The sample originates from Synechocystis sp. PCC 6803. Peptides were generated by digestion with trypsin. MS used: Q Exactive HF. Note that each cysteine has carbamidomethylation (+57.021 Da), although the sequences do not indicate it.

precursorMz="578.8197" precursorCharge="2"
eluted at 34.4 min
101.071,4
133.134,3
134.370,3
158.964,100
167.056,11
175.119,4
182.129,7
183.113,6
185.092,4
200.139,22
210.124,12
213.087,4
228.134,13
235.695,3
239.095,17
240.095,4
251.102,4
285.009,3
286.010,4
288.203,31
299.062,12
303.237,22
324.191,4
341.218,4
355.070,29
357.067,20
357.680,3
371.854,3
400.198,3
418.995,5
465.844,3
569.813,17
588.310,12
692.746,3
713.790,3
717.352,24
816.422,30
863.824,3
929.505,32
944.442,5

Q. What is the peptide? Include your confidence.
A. QVIVEQGDIR
Estimated confidence: very strong, 99%
Not ruled out: n/a

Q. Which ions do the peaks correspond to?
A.
a1: 101.071
y1: 175.119
a2: 200.139
b2-H2O: 210.124
b2: 228.134
y2: 288.203
b3-NH3: 324.191
b3: 341.218
y7-NH3^2: 400.198
precursor-H2O^2: 569.813
y5: 588.310
y6: 717.352
y7: 816.422
y8: 929.505

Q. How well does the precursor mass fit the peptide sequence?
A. With a calculated m/z of 578.8197, the error comes to +0.1 ppm.